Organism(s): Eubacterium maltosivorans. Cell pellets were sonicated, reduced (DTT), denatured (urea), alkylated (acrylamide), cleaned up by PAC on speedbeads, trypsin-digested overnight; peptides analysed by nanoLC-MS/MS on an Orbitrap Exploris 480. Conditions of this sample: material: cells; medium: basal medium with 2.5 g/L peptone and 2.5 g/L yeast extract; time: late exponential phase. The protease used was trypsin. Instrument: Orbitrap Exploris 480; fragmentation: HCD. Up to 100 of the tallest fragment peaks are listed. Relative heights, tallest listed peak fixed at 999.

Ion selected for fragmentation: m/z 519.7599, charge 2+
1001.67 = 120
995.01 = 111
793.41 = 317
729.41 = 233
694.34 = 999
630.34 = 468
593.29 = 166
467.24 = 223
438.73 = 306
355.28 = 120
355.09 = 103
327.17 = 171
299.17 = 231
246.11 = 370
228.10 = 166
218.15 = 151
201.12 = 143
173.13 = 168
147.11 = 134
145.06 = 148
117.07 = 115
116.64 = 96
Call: SGTVTM[+15.9949]DIAK - high
Formula: C42H75N11O17S
Calculated mass: 1037.5063 Da
Precursor error: -1.0 ppm
Share of listed intensity explained: 81%
Cleavages seen: 6 of 9
Organism: Eubacterium maltosivorans
Precursor neutral mass: 1037.505 Da
Order taken from the database: S1-G2, M6-I8
Marked peaks: 117.07 a2, 145.06 b2, 147.11 y1, 201.12 y2-NH3, 218.15 y2, 228.10 b3-H2O, 246.11 b3, 327.17 b4-H2O, 438.73 y8-H2O++, 467.24 y9-H2O++, 593.29 y5, 630.34 y6-CH4SO, 694.34 y6, 729.41 y7-CH4SO, 793.41 y7